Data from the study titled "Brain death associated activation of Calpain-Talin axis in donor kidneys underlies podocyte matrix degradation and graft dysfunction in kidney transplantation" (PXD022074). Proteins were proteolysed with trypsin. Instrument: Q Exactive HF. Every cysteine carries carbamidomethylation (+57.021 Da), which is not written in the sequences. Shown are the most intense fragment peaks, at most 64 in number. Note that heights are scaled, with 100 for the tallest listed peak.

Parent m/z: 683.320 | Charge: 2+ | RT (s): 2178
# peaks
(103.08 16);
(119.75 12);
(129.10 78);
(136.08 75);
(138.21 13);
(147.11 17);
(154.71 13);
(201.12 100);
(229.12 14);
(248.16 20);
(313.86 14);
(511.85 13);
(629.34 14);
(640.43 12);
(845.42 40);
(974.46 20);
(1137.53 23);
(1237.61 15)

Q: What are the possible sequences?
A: DIYETDYYRK
ID confidence: 99%

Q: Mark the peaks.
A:
y1-H2O: 129.10
imm. Y: 136.08
y1: 147.11
a2: 201.12
b2: 229.12
y4: 629.34
y6: 845.42
y7: 974.46
y8: 1137.53

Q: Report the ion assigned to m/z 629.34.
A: The ion y4 gives the peak at m/z 629.34; it corresponds to the last 4 residues (YYRK), charge 1+.

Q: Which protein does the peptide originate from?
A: Insulin receptor (INSR, P06213), residues 1183 to 1192 (shared; other genes: 1).

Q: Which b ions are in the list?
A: b2.